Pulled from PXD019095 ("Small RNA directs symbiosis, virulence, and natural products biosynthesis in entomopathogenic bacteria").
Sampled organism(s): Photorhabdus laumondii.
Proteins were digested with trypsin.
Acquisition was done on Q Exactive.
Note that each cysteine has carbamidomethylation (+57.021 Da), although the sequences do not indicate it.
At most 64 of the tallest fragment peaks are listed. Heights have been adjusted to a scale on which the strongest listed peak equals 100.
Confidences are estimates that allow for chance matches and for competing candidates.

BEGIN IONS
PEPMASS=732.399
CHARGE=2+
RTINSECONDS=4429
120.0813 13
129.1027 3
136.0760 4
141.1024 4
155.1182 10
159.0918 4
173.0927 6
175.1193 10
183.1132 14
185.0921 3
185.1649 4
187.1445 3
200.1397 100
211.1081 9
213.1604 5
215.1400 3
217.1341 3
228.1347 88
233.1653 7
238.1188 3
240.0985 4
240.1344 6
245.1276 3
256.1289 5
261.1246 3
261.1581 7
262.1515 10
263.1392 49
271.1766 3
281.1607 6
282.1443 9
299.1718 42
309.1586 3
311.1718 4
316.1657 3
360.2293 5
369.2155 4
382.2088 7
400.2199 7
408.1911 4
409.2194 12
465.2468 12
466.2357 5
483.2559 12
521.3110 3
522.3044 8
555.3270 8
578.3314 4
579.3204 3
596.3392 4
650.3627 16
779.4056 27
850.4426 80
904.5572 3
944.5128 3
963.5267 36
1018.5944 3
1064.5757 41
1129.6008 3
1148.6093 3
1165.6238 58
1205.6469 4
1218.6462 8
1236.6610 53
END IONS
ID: NLATTIAEQLFSR
Certainty: 0.99
Mods: none | Monoisotopic mass: 1462.7780 Da | Bonds covered: 11 of 12 | Order not fixed by the main ion series: N1-L2
Assigned peaks: {"120.08": "immonium F", "173.09": "AT internal", "175.12": "y1", "187.14": "TI-CO internal", "200.14": "a2", "211.11": "b2-NH3", "215.14": "TI internal", "228.13": "b2", "233.17": "LF-CO internal", "245.13": "y2-NH3", "261.16": "LF internal", "262.15": "y2", "271.18": "a3", "281.16": "b3-H2O", "282.14": "b3-NH3", "299.17": "b3", "382.21": "b4-H2O", "400.22": "b4", "409.22": "y3", "483.26": "b5-H2O", "522.30": "y4", "596.34": "b6-H2O", "650.36": "y5", "779.41": "y6", "850.44": "y7", "963.53": "y8", "1064.58": "y9", "1165.62": "y10", "1218.65": "y11-H2O", "1236.66": "y11"}